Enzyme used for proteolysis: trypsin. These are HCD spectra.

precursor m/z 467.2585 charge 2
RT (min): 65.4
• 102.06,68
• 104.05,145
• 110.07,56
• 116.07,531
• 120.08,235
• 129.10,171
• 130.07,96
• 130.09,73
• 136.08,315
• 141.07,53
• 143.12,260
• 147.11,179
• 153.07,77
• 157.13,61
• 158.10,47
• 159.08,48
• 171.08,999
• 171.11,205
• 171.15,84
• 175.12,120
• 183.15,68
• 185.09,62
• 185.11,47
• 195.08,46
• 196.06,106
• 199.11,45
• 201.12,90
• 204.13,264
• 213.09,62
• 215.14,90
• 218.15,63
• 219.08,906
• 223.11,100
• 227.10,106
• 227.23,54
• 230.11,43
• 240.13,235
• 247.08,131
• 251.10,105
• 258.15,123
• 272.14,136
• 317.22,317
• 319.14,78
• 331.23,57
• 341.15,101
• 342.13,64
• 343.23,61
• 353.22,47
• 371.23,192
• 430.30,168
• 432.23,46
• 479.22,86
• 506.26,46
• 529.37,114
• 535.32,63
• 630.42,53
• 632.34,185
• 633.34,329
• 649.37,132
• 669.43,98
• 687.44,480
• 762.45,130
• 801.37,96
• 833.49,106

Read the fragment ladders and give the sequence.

In neutral form, the 2+ precursor at m/z 467.2585 has a mass of 932.502 Da.

y series, read from the C-terminus, starting from water plus a proton (19.018):
y1 147.11: +128.09 = K
y2 204.13: +57.02 = G
y3 317.22: +113.09 = L/I
y4 430.30: +113.08 = L/I
y5 529.37: +99.07 = V
y6 630.42: +101.05 = T
y7 687.44: +57.02 = G
What remains between the final y ion and the whole peptide (MH+)? 246.07 = maybe D + M; order not shown

Partial sequence: <gap 246.07>GTVLLGK. Each L may be isoleucine.

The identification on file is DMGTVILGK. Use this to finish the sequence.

The gap of 246.07 is DM, calculated 246.067.
Calculated mass 932.500 Da; observed 932.502 Da.

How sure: near certain
Peak labels: 104.05 (immonium M), 129.10 (y(1)-H2O), 130.09 (y(1)-NH3), 147.11 (y(1)), 204.13 (y(2)), 219.08 (a(2)), 240.13 (int GTV-H2O), 247.08 (b(2)), 258.15 (int GTV), 317.22 (y(3)), 371.23 (int GTVI), 430.30 (y(4)), 529.37 (y(5)), 630.42 (y(6)), 669.43 (y(7)-H2O), 687.44 (y(7))